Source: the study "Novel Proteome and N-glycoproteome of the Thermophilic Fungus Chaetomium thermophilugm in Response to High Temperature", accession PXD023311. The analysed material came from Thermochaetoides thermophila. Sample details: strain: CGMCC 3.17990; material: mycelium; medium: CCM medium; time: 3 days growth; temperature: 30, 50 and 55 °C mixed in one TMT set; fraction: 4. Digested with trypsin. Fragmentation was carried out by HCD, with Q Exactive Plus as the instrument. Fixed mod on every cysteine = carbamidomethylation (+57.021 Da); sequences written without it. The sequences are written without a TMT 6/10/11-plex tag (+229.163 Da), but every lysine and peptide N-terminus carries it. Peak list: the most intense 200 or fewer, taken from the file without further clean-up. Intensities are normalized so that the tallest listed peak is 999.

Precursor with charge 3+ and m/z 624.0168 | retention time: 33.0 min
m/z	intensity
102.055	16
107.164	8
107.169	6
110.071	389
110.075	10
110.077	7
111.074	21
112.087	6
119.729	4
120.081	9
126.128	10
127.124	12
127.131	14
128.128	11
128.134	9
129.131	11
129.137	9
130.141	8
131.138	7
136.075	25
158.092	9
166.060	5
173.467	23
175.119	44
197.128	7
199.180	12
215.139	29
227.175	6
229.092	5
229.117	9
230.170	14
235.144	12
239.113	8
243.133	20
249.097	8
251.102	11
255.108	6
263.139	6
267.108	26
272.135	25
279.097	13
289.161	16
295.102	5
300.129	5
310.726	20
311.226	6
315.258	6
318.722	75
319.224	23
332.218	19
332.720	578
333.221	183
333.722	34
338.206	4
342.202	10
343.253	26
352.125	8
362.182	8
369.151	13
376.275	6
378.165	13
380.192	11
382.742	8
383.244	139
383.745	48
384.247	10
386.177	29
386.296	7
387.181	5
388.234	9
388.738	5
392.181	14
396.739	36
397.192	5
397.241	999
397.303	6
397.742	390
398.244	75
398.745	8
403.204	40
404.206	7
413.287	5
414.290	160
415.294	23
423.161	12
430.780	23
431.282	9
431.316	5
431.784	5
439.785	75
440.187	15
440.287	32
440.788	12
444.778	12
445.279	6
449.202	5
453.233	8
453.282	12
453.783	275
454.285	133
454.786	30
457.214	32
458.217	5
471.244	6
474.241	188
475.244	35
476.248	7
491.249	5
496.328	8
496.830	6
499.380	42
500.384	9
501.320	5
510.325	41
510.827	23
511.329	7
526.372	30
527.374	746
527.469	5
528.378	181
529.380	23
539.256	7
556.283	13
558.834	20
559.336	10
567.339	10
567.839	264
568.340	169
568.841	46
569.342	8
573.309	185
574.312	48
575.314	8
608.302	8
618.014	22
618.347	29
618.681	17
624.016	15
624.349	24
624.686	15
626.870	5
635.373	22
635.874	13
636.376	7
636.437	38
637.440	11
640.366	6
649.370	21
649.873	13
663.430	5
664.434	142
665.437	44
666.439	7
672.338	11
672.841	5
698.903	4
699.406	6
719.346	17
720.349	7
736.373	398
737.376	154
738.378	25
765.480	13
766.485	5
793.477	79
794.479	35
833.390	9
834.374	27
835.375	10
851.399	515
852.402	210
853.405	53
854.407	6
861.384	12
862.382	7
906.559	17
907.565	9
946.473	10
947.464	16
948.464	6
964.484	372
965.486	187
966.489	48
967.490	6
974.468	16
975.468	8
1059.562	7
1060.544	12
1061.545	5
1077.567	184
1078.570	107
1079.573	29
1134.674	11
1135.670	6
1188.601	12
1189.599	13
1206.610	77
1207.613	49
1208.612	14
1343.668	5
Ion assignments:
mz,ion
102.055,immonium E
110.071,immonium H
111.074,immonium H M+1
112.087,immonium R-NH3
126.128,reporter ion
127.124,reporter ion
127.131,reporter ion
128.128,reporter ion
128.134,reporter ion
129.131,reporter ion
129.137,reporter ion
130.141,reporter ion
131.138,reporter ion
136.075,immonium Y
158.092,y1-NH3
175.119,y1
199.180,int. LL-CO
215.139,int. EL-CO
227.175,int. LL
229.092,int. NN
229.117,int. LD
230.170,tag ion
235.144,int. YV-CO
239.113,int. HE-CO
243.133,int. EL
249.097,int. HE-H2O
251.102,int. DY-CO
263.139,int. YV
267.108,int. HE
272.135,y2-NH3
279.097,int. DY
289.161,y2
300.129,int. ANN
315.258,a1
332.720,b4++
333.221,b4++ M+1
333.722,b4++ M+2
342.202,int. LLD
343.253,b1
362.182,int. LHE-H2O
378.165,int. DYV
380.192,int. LHE
386.177,y3-NH3
386.296,a2
387.181,y3-NH3 M+1
388.234,b5-H2O++
388.738,b5-H2O++ M+1
392.181,int. LDY
397.241,b5++
397.742,b5++ M+1
398.244,b5++ M+2
398.745,b5++ M+3
403.204,y3
404.206,y3 M+1
414.290,b2
415.294,b2 M+1
444.778,b6-H2O++
445.279,b6-H2O++ M+1
449.202,int. DYVA
453.783,b6++
454.285,b6++ M+1
454.786,b6++ M+2
457.214,y4-NH3
458.217,y4-NH3 M+1
471.244,int. ELLD
474.241,y4
475.244,y4 M+1
476.248,y4 M+2
491.249,int. LDYV
499.380,a3
500.384,a3 M+1
501.320,b7-H2O++
510.325,b7++
510.827,b7++ M+1
511.329,b7++ M+2
527.374,b3
528.378,b3 M+1
529.380,b3 M+2
556.283,y5-NH3
558.834,b8-H2O++
559.336,b8-H2O++ M+1
567.839,b8++
568.340,b8++ M+1
568.841,b8++ M+2
569.342,b8++ M+3
573.309,y5
574.312,y5 M+1
575.314,y5 M+2
618.014,parent-H2O+++
618.347,parent-NH3+++
618.681,parent-NH3+++ M+1
624.016,parent+++
624.349,parent+++ M+1
624.686,parent+++ M+2
636.437,a4
637.440,a4 M+1
640.366,b9-H2O++
649.370,b9++
649.873,b9++ M+1
664.434,b4
665.437,b4 M+1
666.439,b4 M+2
672.338,y11++
672.841,y11++ M+1
698.903,b10++
699.406,b10++ M+1
719.346,y6-NH3
720.349,y6-NH3 M+1
736.373,y6
737.376,y6 M+1
738.378,y6 M+2
765.480,a5
766.485,a5 M+1
793.477,b5
794.479,b5 M+1
833.390,y7-H2O
834.374,y7-NH3
835.375,y7-NH3 M+1
851.399,y7
852.402,y7 M+1
853.405,y7 M+2
854.407,y7 M+3
906.559,b6
907.565,b6 M+1
946.473,y8-H2O
947.464,y8-NH3
948.464,y8-NH3 M+1
964.484,y8
965.486,y8 M+1
966.489,y8 M+2
967.490,y8 M+3
1059.562,y9-H2O
1060.544,y9-NH3
1061.545,y9-NH3 M+1
1077.567,y9
1078.570,y9 M+1
1079.573,y9 M+2
1134.674,b8
1135.670,b8 M+1
1188.601,y10-H2O
1189.599,y10-H2O M+1
1206.610,y10
1207.613,y10 M+1
1208.612,y10 M+2
1343.668,y11
Rank 1: LALHELLDYVANNR
Estimated confidence: confident, 99%
PTMs: only the fixed ones
Formula: C81[13C]4H137N22[15N]O24
Theoretical neutral mass: 1869.0311 Da
Precursor mass error: -1.4 ppm
Matched intensity: 91%
Cleavages seen: 13 of 13
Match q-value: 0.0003
Neutral mass: 1869.029 Da
Residues whose order the peaks leave open: none